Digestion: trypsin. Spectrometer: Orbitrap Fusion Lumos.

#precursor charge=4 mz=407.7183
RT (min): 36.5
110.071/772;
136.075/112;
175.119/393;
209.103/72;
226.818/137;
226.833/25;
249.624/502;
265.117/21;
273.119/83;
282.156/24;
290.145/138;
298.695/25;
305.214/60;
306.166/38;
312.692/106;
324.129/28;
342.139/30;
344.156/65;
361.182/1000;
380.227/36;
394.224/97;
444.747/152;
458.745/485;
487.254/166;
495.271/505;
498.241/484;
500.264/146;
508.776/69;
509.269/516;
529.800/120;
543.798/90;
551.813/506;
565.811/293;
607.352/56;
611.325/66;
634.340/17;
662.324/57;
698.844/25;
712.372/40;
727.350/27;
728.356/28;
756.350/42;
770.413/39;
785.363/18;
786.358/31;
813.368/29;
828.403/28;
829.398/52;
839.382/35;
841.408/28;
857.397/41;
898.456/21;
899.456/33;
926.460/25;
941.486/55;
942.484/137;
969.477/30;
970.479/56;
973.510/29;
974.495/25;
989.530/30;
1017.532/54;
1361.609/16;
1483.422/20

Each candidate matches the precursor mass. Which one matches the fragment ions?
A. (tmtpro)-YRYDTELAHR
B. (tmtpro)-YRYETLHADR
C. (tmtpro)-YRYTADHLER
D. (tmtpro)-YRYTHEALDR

B: (tmtpro)-YRYETLHADR.

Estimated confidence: 99%
Fragment ions:
ion	m/z
y3	361.182
imm H	110.071
b5^2	509.269
y4^2	249.624
b4^2	458.745
y4	498.241
y1	175.119
b6^2	565.811
b5-H2O^2	500.264
y2	290.145
imm Y	136.075
b2^2	312.692
b3^2	394.224
y2-NH3	273.119
HA internal	209.103
y5	611.325
y3-NH3	344.156
whole tag	305.214
b2-NH3	607.352
b5	1017.532
y6	712.372
b3-NH3	770.413
y5^2	306.166
b4-NH3	899.456
a5	989.530
y7	841.408
HAD internal	324.129
b7^2	634.340